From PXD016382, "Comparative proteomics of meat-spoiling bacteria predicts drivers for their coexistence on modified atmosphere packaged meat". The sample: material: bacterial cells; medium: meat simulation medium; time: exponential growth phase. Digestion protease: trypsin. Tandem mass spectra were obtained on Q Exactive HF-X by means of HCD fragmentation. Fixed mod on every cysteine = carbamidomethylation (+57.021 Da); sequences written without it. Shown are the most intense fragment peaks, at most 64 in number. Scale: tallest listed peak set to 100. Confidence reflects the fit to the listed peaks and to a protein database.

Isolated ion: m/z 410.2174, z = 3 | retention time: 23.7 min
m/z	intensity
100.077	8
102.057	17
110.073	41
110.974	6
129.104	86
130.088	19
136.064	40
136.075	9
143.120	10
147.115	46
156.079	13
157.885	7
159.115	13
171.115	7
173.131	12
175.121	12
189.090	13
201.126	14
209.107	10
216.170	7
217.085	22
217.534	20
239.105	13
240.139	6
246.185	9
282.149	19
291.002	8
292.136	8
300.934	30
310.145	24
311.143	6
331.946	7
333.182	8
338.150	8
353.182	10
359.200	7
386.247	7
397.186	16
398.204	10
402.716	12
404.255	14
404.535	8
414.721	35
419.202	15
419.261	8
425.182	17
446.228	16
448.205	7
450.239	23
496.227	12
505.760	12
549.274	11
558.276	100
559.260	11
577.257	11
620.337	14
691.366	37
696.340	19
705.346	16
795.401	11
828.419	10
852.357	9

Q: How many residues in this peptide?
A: Residues: 12.

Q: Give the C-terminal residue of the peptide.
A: The residue is lysine (K).

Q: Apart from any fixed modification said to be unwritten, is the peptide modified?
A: Yes, record deamidation on N8.

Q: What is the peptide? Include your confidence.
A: ISEAHATN[Deamidated]GTVK
Est. probability: 98%
Other possibilities: none

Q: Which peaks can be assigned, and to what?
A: immonium E at 102.057 | immonium H at 110.073 | y1-H2O at 129.104 | y1-NH3 at 130.088 | y1 at 147.115 | a2 at 173.131 | b2 at 201.126 | y2 at 246.185 | internal EAH at 338.150 | y4-H2O at 386.247 | y4 at 404.255 | prec-NH3^3+ at 404.535 | y8^2+ at 414.721 | internal SEAH at 425.182 | y9^2+ at 450.239 | y10-H2O^2+ at 505.760 | y11-H2O^2+ at 549.274 | y11^2+ at 558.276 | y6 at 620.337 | y7 at 691.366

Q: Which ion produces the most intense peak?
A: You are looking at y11^2+ at m/z 558.276, which corresponds to the last 11 residues (SEAHATNGTVK), charge 2+.

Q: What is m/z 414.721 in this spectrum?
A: The peak at m/z 414.721 is the ion y8^2+, which here means the last 8 residues (HATNGTVK), charge 2+.

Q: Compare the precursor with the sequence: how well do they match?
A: A theoretical m/z of 410.2105 puts the error at +16.9 ppm.

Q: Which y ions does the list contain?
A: y1, y2, y4, y6, y7, y8, y9 and y11.